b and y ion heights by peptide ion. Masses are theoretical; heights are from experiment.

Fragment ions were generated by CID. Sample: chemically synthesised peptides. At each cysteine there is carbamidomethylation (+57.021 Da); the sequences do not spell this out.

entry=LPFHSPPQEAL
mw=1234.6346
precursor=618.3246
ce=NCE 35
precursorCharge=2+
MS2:
pk 552.777 100 b10 2+
pk 517.259 36 b9 2+
pk 654.346 15 y6
pk 582.303 12 b5
pk 561.783 11 y10 2+
pk 904.468 9 b8
pk 1033.510 7 b9
pk 495.271 6 b4
pk 741.378 4 y7
pk 452.737 4 b8 2+
pk 557.293 4 y5
pk 203.139 2 y2
pk 1104.547 2 b10
pk 679.356 2 b6
pk 1025.505 1 y9
pk 332.182 1 y3
pk 878.437 1 y8
pk 776.409 1 b7
pk 460.240 1 y4
pk 513.256 1 y9 2+
pk 358.213 1 b3
pk 1122.558 1 y10
pk 211.144 1 b2
pk 439.722 1 y8 2+

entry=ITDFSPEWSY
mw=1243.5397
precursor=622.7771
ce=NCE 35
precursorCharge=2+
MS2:
pk 681.288 100 y5
pk 976.441 76 b8
pk 564.266 64 b5
pk 1063.473 48 b9
pk 269.113 41 y2
pk 477.234 32 b4
pk 584.235 27 y4
pk 768.320 25 y6
pk 455.193 23 y3
pk 790.362 22 b7
pk 182.081 19 y1
pk 330.166 8 b3
pk 1030.415 8 y8
pk 661.319 4 b6
pk 215.139 3 b2
pk 1131.463 3 y9
pk 915.388 3 y7

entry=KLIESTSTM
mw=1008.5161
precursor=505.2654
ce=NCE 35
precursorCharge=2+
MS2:
pk 860.472 100 b8
pk 484.313 48 b4
pk 655.260 38 y6
pk 355.270 38 b3
pk 759.425 35 b7
pk 526.218 32 y5
pk 672.393 28 b6
pk 251.106 22 y2
pk 571.345 19 b5
pk 150.058 15 y1
pk 338.138 14 y3
pk 439.186 12 y4
pk 768.344 10 y7
pk 242.186 5 b2
pk 242.660 5 b4 2+
pk 430.740 4 b8 2+
pk 881.428 1 y8
pk 380.216 1 b7 2+
pk 336.700 1 b6 2+

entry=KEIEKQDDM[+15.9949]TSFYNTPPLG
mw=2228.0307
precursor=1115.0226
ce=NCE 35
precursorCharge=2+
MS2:
pk 1846.816 100 b15
pk 383.229 95 y4
pk 1077.507 50 b18 2+
pk 986.454 46 y17 2+
pk 986.479 46 b8
pk 1096.531 39 y10
pk 871.452 34 b7
pk 1468.662 24 b12
pk 1050.975 22 y18 2+
pk 1745.769 21 b14
pk 972.438 18 b16 2+
pk 1631.726 18 b13
pk 923.912 15 b15 2+
pk 484.277 13 y5
pk 1243.566 11 y11
pk 1234.562 11 b10
pk 1321.594 10 b11
pk 1358.593 8 y12
pk 628.366 8 b5
pk 908.451 8 y8
pk 761.383 8 y7
pk 995.483 7 y9
pk 1729.774 7 y15
pk 756.425 7 b6
pk 1133.514 6 b9
pk 1020.965 5 b17 2+
pk 500.271 5 b4
pk 873.388 4 b14 2+
pk 598.320 4 y6
pk 1473.620 3 y13
pk 1601.679 3 y14
pk 371.229 3 b3
pk 816.367 3 b13 2+
pk 1858.816 2 y16
pk 865.391 2 y15 2+
pk 1971.900 2 y17
pk 734.835 1 b12 2+
pk 929.912 1 y16 2+
pk 661.301 1 b11 2+
pk 1943.869 1 b16
pk 567.261 1 b9 2+

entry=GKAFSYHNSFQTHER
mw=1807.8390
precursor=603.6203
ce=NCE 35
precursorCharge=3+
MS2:
pk 812.369 100 y13 2+
pk 776.850 37 y12 2+
pk 703.316 18 y11 2+
pk 542.268 13 y4
pk 578.268 10 y9 2+
pk 817.395 9 y6
pk 817.871 9 b14 2+
pk 670.327 8 y5
pk 904.427 6 y7
pk 659.800 5 y10 2+
pk 1018.470 4 y8
pk 570.267 4 b10 2+
pk 186.124 4 b2
pk 453.217 4 b8 2+
pk 441.220 4 y3
pk 791.383 4 b7
pk 496.733 3 b9 2+
pk 905.426 3 b8
pk 634.296 3 b11 2+
pk 404.229 2 b4
pk 304.162 2 y2
pk 257.161 2 b3
pk 684.820 2 b12 2+
pk 654.325 2 b6
pk 396.195 1 b7 2+
pk 753.350 1 b13 2+
pk 409.201 1 y6 2+
pk 1139.527 1 b10
pk 491.261 1 b5
pk 175.119 1 y1
pk 1155.529 1 y9
pk 271.638 1 y4 2+
pk 335.667 1 y5 2+
pk 992.458 1 b9
pk 221.114 1 y3 2+
pk 876.416 1 y14 2+
pk 1318.592 1 y10
pk 246.134 1 b5 2+
pk 1368.633 1 b12
pk 1267.585 1 b11
pk 1405.624 1 y11

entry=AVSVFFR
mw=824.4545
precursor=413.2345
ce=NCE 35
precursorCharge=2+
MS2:
pk 357.213 100 b4
pk 655.356 50 y5
pk 171.113 13 b2
pk 469.256 11 y3
pk 328.182 9 y5 2+
pk 568.324 5 y4
pk 258.145 3 b3
pk 322.187 2 y2
pk 377.716 1 y6 2+
pk 504.282 1 b5
pk 175.119 1 y1
pk 651.350 1 b6
pk 754.425 1 y6